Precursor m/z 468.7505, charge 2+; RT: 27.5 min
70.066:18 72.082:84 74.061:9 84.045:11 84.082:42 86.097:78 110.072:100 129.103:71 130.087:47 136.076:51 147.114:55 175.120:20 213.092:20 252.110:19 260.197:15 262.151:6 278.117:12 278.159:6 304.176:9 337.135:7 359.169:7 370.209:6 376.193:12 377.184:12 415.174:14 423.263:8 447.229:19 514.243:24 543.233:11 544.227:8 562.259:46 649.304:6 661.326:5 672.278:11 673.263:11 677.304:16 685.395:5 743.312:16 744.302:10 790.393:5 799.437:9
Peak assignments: y1 at 147.114 | y2 at 260.197 | y3 at 423.263 | y5 at 685.395 | y6 at 799.437 | b2 at 252.110 | b3 at 415.174 | b4 at 514.243 | b5 at 677.304 | b6 at 790.393 | y1-H2O at 129.103 | y1-NH3 at 130.087 | internal-NY at 278.117 | internal-NYV at 377.184 | imm V at 72.082 | imm K-NH3 at 84.082 | imm L/I at 86.097 | imm H at 110.072 | imm Y at 136.076
Best hit: HNYVYLK - 0.99
Modifications: none | Chemical formula: C45H65N11O11 | Calculated monoisotopic mass: 935.4865 Da | Error: -0.1 ppm | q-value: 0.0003 | From protein: Succinyl-CoA ligase, putative (PF3D7_1437700, Q8IL89) | Residues: 937-943 | Stretches of unproven order: none

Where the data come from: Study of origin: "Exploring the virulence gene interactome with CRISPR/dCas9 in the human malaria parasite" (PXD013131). Source organism: Plasmodium falciparum 3D7. Recorded for this sample: strain: 3D7. Enzyme: trypsin. MS2 spectra: HCD, acquired on Q Exactive HF-X.